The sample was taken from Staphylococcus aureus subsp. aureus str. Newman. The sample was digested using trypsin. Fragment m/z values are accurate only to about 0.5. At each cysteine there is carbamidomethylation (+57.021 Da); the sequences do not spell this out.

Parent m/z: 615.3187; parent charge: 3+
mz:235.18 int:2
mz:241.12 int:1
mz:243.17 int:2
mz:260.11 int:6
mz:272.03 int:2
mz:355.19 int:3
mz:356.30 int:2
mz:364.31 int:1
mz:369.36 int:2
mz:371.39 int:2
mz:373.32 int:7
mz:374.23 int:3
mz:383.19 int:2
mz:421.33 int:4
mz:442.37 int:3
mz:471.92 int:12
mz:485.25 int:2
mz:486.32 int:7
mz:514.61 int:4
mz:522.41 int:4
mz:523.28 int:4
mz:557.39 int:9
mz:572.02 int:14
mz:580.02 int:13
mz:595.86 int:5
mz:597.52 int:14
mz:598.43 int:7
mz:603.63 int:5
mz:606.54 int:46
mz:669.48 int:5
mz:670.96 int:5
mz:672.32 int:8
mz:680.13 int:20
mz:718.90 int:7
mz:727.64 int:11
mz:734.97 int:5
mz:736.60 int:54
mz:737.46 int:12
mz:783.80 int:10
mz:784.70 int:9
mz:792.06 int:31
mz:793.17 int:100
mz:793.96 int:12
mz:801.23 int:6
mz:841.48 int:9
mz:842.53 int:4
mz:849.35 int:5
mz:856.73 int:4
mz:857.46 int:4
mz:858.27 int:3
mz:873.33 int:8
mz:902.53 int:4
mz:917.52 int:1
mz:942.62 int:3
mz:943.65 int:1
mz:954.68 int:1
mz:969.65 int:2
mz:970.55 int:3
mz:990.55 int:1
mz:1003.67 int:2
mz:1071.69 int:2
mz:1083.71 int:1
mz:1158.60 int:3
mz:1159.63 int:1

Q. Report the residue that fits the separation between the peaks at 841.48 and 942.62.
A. The distance between the peaks is 101.14, which fits the residue mass of threonine (T), 101.05.

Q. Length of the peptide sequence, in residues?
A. Residues: 16.

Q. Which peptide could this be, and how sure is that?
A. MKIISISETPNHNTMK
ID confidence: 99%

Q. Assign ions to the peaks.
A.
243.17 b2-17
355.19 b3-18
373.32 b3
421.33 y7^2
471.92 y8^2
486.32 b4
572.02 y15^3
580.02 y10^2
669.48 b6-17
680.13 y12^2
727.64 y13-18^2
736.60 y13^2
783.80 b14^2 or y14-18^2
793.17 y14^2
841.48 y7
842.53 y7 isotope
902.53 b8
942.62 y8
943.65 y8 isotope
1003.67 b9
1158.60 y10
1159.63 y10 isotope

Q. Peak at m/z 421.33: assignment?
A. The signal at m/z 421.33 corresponds to y7^2, namely the last 7 residues (PNHNTMK), charge 2+.

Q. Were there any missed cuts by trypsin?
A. Count: 1. Location: after K2.